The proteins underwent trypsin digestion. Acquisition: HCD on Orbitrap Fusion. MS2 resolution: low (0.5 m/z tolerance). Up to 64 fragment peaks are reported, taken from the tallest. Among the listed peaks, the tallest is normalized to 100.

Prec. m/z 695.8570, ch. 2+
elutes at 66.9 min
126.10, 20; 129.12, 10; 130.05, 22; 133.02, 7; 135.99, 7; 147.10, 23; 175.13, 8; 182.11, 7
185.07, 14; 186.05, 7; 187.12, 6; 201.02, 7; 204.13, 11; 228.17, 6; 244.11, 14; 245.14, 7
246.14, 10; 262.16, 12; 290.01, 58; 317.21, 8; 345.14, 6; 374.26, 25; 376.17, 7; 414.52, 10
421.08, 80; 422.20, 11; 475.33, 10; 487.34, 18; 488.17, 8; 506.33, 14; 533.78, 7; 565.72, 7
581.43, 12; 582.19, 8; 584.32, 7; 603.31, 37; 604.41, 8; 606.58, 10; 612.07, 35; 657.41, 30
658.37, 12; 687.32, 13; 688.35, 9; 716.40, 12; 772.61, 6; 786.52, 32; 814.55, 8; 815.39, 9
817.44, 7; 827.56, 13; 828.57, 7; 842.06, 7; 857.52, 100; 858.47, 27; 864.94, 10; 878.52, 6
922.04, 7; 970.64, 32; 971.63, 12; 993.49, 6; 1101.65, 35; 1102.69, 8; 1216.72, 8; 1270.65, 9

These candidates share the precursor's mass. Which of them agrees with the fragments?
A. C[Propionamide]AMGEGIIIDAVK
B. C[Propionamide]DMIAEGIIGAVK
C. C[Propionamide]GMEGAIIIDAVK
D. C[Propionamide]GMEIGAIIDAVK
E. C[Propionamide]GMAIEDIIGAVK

Answer: B
Totals of matched b and y ions: 7 for A, 14 for B, 7 for C, 6 for D and 6 for E.

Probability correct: 90%
Ions assigned:
129.12	y1-H2O+
130.05	y1-NH3+
147.10	y1+ or a1+
228.17	y2-H2O+
246.14	y2+
262.16	a2+
290.01	b2+
317.21	y3+
374.26	y4+
421.08	b3+
422.20	b3+ isotope
487.34	y5+
657.41	y7+
658.37	y7+ isotope
786.52	y8+
857.52	y9+
858.47	y9+ isotope
970.64	y10+
971.63	y10+ isotope
1101.65	y11+
1102.69	y11+ isotope
1216.72	y12+